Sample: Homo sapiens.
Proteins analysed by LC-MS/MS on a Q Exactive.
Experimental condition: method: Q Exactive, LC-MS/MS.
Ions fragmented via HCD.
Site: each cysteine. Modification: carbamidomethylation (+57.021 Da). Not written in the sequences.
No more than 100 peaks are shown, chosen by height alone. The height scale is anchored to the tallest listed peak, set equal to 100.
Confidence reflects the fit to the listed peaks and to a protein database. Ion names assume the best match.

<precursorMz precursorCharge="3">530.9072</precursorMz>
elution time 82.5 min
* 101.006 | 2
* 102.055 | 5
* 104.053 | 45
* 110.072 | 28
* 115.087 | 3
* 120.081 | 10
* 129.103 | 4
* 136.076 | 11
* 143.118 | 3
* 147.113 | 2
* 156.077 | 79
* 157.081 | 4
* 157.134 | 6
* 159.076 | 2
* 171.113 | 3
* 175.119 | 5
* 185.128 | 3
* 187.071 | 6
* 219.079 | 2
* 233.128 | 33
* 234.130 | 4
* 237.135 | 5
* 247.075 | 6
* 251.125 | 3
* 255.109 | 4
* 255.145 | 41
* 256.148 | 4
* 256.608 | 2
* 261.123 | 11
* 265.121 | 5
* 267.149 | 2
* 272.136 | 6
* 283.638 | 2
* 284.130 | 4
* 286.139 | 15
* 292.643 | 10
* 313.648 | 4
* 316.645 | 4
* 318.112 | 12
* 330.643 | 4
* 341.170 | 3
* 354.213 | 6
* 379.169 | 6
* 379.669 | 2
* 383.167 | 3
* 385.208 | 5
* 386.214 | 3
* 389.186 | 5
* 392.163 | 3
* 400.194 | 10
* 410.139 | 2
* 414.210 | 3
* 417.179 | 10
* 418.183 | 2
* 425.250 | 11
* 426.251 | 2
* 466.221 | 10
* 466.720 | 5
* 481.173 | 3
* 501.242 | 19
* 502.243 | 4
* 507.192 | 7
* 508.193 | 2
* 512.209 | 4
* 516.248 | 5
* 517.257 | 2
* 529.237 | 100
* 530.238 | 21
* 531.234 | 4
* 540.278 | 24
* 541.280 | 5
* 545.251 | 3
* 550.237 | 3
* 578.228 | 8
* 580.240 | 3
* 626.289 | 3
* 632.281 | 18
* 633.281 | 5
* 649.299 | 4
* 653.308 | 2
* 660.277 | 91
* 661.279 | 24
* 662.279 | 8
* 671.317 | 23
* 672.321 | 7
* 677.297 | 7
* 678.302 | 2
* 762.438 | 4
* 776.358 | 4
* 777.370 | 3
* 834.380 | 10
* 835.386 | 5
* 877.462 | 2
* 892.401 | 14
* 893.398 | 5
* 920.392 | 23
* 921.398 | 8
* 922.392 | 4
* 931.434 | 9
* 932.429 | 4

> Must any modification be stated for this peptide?
None.

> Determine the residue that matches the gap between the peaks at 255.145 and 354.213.
gap=99.068; residue=valine (V); residue mass=99.068

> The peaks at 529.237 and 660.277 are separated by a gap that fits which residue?
gap=131.040; residue=methionine (M); residue mass=131.040

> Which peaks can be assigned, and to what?
  102.055 Imm-E
  104.053 Imm-M
  110.072 Imm-H
  136.076 Imm-Y
  143.118 internal AV-CO
  156.077 y1
  157.081 y1 isotope
  159.076 internal DA-CO
  171.113 internal AV
  187.071 internal DA
  219.079 internal MD-CO
  233.128 internal PY-CO
  234.130 internal PY-CO isotope
  237.135 y2-H2O
  247.075 internal MD
  255.109 b2-NH3
  255.145 y2
  256.148 y2 isotope
  256.608 b4-NH3(2+)
  261.123 internal PY
  265.121 b4(2+)
  272.136 b2
  286.139 internal DAV
  318.112 internal MDA
  330.643 b5(2+)
  354.213 y3
  379.169 b6(2+)
  379.669 b6(2+) isotope
  383.167 b3-NH3
  385.208 internal DAVV
  386.214 internal DAVV isotope
  392.163 internal MPY
  400.194 b3
  410.139 internal YMD
  414.210 internal RQE
  417.179 internal MDAV
  418.183 internal MDAV isotope
  425.250 y4
  426.251 y4 isotope
  466.221 y8(2+)
  466.720 y8(2+) isotope
  481.173 internal YMDA
  501.242 a4
  502.243 a4 isotope
  507.192 internal PYMD
  508.193 internal PYMD isotope
  512.209 b4-NH3
  529.237 b4
  530.238 b4 isotope
  540.278 y5
  541.280 y5 isotope
  545.251 internal RQEM
  578.228 internal PYMDA
  632.281 a5
  633.281 a5 isotope
  653.308 y6-H2O
  660.277 b5
  661.279 b5 isotope
  662.279 b5 2nd isotope
  671.317 y6
  672.321 y6 isotope
  677.297 internal PYMDAV
  678.302 internal PYMDAV isotope
  834.380 y7
  835.386 y7 isotope
  892.401 a7
  893.398 a7 isotope
  920.392 b7
  921.398 b7 isotope
  931.434 y8

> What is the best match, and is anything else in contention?
DRQEMPYMDAVVH
Confidence: high, 99%
Competing matches: none close

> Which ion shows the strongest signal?
Peak at m/z 529.237, assigned b4: the first 4 residues (DRQE), charge 1+.

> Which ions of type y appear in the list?
y1, y2, y3, y4, y5, y6, y7 and y8.

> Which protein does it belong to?
Cytochrome P450 2E1 (CYP2E1, P05181), residues 343 to 355.

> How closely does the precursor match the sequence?
The m/z calculates to 530.9062, so the error is +2.0 ppm.